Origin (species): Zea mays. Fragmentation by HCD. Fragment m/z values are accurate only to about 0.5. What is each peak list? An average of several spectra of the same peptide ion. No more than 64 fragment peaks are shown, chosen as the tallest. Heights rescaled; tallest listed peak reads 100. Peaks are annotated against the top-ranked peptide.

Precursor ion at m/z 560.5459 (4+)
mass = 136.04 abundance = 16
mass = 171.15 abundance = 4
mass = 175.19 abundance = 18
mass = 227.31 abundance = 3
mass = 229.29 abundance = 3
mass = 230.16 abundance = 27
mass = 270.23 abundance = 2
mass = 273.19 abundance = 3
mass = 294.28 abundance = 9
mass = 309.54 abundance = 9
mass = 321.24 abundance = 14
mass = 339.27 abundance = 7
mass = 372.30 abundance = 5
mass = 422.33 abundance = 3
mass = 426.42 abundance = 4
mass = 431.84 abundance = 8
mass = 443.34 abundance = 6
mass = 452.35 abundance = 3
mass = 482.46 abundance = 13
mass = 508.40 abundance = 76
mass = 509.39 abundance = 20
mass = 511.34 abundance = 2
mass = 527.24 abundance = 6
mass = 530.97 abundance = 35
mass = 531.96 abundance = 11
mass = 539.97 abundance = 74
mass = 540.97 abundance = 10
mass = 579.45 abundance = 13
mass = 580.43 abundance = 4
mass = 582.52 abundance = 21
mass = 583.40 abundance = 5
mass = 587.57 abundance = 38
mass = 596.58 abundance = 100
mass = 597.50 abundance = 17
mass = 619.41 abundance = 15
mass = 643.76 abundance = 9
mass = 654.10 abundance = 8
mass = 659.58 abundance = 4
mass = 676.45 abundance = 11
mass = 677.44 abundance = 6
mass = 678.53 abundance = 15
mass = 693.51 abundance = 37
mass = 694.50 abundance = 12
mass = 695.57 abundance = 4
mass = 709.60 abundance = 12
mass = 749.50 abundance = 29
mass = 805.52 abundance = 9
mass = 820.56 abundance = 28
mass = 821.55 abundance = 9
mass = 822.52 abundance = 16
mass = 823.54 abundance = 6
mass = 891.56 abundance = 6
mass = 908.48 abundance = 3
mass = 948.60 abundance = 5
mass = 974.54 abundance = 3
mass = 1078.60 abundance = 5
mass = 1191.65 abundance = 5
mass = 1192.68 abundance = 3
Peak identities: 136.04 is Imm-Y, 175.19 is y1, 229.29 is b2, 321.24 is y2-NH3, 508.40 is y4, 509.39 is y4 iso1, 511.34 is b4-H2O, 530.97 is b9-H2O++, 539.97 is b9++, 587.57 is b10-H2O++, 596.58 is b10++, 619.41 is y5-NH3, 676.45 is y6-NH3, 677.44 is y6-NH3 iso1, 693.51 is y6, 694.50 is y6 iso1, 709.60 is b12++, 805.52 is y7-NH3, 822.52 is y7, 823.54 is y7 iso1, 891.56 is b7-NH3, 908.48 is b7, 948.60 is b8-NH3, 1078.60 is b9, 1191.65 is b10, 1192.68 is b10 iso1
Best match: EVHYNQHGLLLLEGQGIYR - 99%
Formula: C101H155N29O29
Monoisotopic mass: 2238.1546 Da
Share of listed intensity explained: 64%
Order taken from the database: E1-V2, H3-H7, G8-L9, G14-Q15, G16-Y18